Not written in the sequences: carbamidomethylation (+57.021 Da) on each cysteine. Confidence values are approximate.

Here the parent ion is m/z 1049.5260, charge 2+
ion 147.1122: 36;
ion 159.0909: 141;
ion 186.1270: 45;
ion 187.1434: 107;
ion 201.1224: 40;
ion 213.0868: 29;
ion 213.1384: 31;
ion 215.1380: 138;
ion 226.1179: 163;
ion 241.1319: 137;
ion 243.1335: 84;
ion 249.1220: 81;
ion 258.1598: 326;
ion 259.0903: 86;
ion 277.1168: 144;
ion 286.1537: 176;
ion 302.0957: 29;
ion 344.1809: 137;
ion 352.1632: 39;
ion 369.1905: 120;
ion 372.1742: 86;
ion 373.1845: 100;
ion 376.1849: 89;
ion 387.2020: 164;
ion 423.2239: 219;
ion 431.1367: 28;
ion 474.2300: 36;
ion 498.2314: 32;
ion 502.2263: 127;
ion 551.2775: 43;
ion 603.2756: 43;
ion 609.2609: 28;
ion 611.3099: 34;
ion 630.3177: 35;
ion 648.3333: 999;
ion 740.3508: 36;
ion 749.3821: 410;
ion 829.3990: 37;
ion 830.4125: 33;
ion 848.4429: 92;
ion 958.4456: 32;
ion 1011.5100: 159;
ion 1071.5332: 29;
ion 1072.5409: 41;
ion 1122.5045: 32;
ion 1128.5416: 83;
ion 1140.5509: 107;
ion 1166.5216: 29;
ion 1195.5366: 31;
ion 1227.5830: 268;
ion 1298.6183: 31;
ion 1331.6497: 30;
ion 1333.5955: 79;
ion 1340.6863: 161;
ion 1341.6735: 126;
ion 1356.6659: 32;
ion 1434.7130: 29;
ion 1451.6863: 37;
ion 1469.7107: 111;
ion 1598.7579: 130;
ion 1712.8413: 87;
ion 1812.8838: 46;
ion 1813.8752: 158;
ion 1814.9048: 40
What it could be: {"WVTLEELSEYVTPQFEK": "very strong, 99%"}
Modifications: none; Calculated mass: 2097.0306 Da; Share of listed intensity explained: 76%; Cleavages seen: 13 of 16; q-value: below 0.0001; Source protein: Large ribosomal subunit protein mL46 (MEDL_8385, A0A8S3QBV8); Species: Mytilus edulis; Precursor neutral mass: 2097.037 Da; Stretches of unproven order: W1-V2, E6-L7, F15-E16
Explained peaks:
147.1122 → y1
423.2239 → y3
551.2775 → y4
648.3333 → y5
749.3821 → y6
848.4429 → y7
1011.5100 → y8
1140.5509 → y9
1227.5830 → y10
1469.7107 → y12
1598.7579 → y13
1812.8838 → y15
286.1537 → b2
387.2020 → b3
630.3177 → y5-H2O
1451.6863 → y12-H2O
369.1905 → b3-H2O
611.3099 → b5-H2O
740.3508 → b6-H2O
1331.6497 → b11-H2O
258.1598 → a2
187.1434 → TL-CO internal
201.1224 → VT internal
215.1380 → TL internal
226.1179 → PQ internal
243.1335 → LE internal
249.1220 → FE-CO internal
259.0903 → EE internal
277.1168 → FE internal
344.1809 → TLE internal
372.1742 → LEE internal
373.1845 → PQF internal
474.2300 → TPQF internal
502.2263 → PQFE internal
159.0909 → Imm-W

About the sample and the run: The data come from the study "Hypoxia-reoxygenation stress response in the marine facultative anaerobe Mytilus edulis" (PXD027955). Origin (species): Mytilus edulis. Sample details: material: digestive gland mitochondria; extract: phosphoprotein enrichment; treatment: normoxic control. The proteins were cleaved with trypsin. Acquisition instrument: Q Exactive.